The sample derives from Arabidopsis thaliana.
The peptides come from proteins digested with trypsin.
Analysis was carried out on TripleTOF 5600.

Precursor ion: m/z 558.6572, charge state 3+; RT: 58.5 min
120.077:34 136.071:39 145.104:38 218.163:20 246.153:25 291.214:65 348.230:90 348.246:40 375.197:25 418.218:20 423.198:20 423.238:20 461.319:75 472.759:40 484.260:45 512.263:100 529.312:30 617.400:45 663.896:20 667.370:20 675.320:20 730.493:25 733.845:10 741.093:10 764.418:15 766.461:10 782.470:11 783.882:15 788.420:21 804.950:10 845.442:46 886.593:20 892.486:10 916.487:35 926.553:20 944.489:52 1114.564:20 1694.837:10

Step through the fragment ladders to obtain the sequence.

The precursor, m/z 558.6572 with charge state 3+, has neutral mass 1672.950 Da.

From the C-terminus, the y series, with water plus one proton (19.018) as its origin:
y1 291.214: +272.196 = K(+144.10)
y2 348.230: +57.016 = G
y3 461.319: +113.089 = L/I
y5 617.400: +156.081 = a gap consistent with G + V
y6 730.493: +113.093 = L/I
y 886.593: +156.100 = a gap consistent with R, or G + V
From the end of the y ladder to the whole peptide (MH+): 787.36 = a stretch of undetermined residues

For the b series, read from the N-terminus and start from a proton (1.007):
b1 246.153: +245.146 = T with the terminal +144.10
b2 375.197: +129.044 = E
b3 512.263: +137.066 = H
b4 675.320: +163.057 = Y
b5 788.420: +113.100 = L/I
b6 845.442: +57.022 = G

The complement of y 730.493 lies 99.03 from b 845.442: V

These singly charged ions give only part of the sequence: [iTRAQ4plex]-TEHYLGVL(156.081 Da)LGK[iTRAQ4plex]. Each L may be isoleucine.

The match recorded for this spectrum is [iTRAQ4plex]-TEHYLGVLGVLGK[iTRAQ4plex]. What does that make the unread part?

GV accounts for the 156.081 gap (calc. 156.090).
Total: 1672.976 Da calculated, 1672.950 Da from the precursor.

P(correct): 90%
Assignments: a1 (218.163) | b1 (246.153) | y1 (291.214) | y2 (348.230) | b2 (375.197) | y3 (461.319) | b7^2 (472.759) | a3 (484.260) | b3 (512.263) | y5 (617.400) | b4 (675.320) | y6 (730.493) | b5 (788.420) | b6 (845.442) | y8 (886.593) | b7 (944.489)